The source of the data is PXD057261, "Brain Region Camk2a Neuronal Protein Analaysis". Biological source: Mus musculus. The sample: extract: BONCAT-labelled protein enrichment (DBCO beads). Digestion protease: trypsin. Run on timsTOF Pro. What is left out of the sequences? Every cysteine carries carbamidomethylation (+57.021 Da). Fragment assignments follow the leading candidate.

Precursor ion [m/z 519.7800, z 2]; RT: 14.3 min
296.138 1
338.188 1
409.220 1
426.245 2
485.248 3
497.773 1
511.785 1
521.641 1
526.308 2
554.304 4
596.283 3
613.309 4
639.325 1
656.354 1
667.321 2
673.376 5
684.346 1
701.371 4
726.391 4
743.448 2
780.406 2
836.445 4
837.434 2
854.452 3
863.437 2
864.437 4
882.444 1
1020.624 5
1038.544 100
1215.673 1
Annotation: 1038.544 [prec]; 673.376 [a5]; 726.391 [y5]; 554.304 [b4]; 613.309 [y4]; 701.371 [b5]; 836.445 [a6]; 864.437 [b6]; 854.452 [y6]; 485.248 [y3]; 596.283 [y4-NH3]; 426.245 [b3]; 837.434 [y6-NH3]; 526.308 [a4]; 296.138 [b2-NH3]; 409.220 [b3-NH3]; 684.346 [b5-NH3]
Hits: {"[+27.9949]-RQLQFYR": "probable"}
Molecular formula: C47H71N15O12; Calculated mass: 1037.5407 Da; Share of listed intensity explained: 87%; Bonds covered: 6 of 6; Residues whose order the peaks leave open: none